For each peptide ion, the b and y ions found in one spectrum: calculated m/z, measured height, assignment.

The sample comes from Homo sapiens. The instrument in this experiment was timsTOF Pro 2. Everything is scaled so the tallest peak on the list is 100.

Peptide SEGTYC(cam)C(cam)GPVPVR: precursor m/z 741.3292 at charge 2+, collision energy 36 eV
[
217.082=100% "b2"
274.103=96% "b3"
470.309=67% "y4"
624.383=66% "y6"
567.361=65% "y5"
784.413=63% "y7"
915.297=62% "b8"
371.240=62% "y3"
1208.555=60% "y10"
1107.507=49% "y9"
858.276=47% "b7"
375.151=36% "b4"
698.245=34% "b6"
944.444=33% "y8"
1265.577=16% "y11"
1111.418=15% "b10"
1394.619=6% "y12"
]

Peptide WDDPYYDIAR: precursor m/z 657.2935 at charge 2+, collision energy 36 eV
[
897.446=100% "y7"
474.267=61% "y4"
1127.500=47% "y9"
800.394=43% "y6"
637.330=42% "y5"
359.240=35% "y3"
246.156=19% "y2"
1012.473=17% "y8"
417.140=17% "b3"
514.193=16% "b4"
302.114=14% "b2"
677.257=12% "b5"
]

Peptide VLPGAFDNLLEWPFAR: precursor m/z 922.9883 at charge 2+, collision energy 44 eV
[
1407.706=100% "y11"
918.483=90% "y7"
676.357=83% "y5"
246.156=78% "y2"
490.277=75% "y4"
1260.637=73% "y10"
1031.567=68% "y8"
438.271=66% "b5"
1355.699=54% "b12"
805.399=49% "y6"
927.493=48% "b9"
1478.743=43% "y12"
1145.610=41% "y9"
]

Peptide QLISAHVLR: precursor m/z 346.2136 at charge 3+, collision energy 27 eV
[
387.271=100% "y3"
682.399=83% "y6"
524.330=48% "y4"
595.367=35% "y5"
355.234=30% "b3"
262.669=29% "y4++"
398.245=24% "y7++"
341.703=22% "y6++"
288.203=20% "y2"
795.484=20% "y7"
]

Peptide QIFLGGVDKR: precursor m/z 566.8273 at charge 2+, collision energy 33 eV
[
631.352=100% "y6"
891.505=76% "y8"
744.436=56% "y7"
559.324=54% "b5"
303.214=27% "y2"
389.218=21% "b3"
418.241=21% "y3"
574.331=17% "y5"
517.309=16% "y4"
1004.589=15% "y9"
830.441=12% "b8"
]

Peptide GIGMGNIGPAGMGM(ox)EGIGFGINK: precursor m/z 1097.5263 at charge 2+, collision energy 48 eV
[
934.499=100% "y9"
643.323=99% "b7"
261.156=92% "y2"
635.351=78% "y6"
1056.496=65% "b12"
925.456=61% "b11"
700.345=61% "b8"
805.457=60% "y8"
431.261=57% "y4"
797.397=56% "b9"
868.435=52% "b10"
578.330=47% "y5"
1326.618=43% "y13"
748.435=41% "y7"
530.239=39% "b6"
1494.708=39% "y15"
1559.702=34% "b17"
1446.617=30% "b16"
1551.729=17% "y16"
]

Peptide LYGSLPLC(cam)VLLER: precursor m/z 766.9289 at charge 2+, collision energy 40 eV
[
999.566=100% "y8"
789.429=92% "y6"
534.292=54% "b5"
334.176=45% "b3"
421.208=37% "b4"
304.162=33% "y2"
417.246=32% "y3"
1199.682=30% "y10"
629.398=27% "y5"
1256.703=23% "y11"
1112.650=21% "y9"
530.330=20% "y4"
277.155=19% "b2"
1419.766=15% "y12"
1116.612=13% "b10"
902.513=7% "y7"
]

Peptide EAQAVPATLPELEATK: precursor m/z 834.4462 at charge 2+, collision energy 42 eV
[
1169.641=100% "y11"
400.183=70% "b4"
499.251=61% "b5"
787.420=19% "y7"
329.146=11% "b3"
1268.710=10% "y12"
561.324=8% "y5"
900.504=8% "y8"
768.389=7% "b8"
596.304=6% "b6"
1220.652=6% "b12"
667.341=5% "b7"
448.240=5% "y4"
690.367=5% "y6"
1339.747=4% "y13"
1072.589=4% "y10"
1001.551=3% "y9"
881.473=2% "b9"
]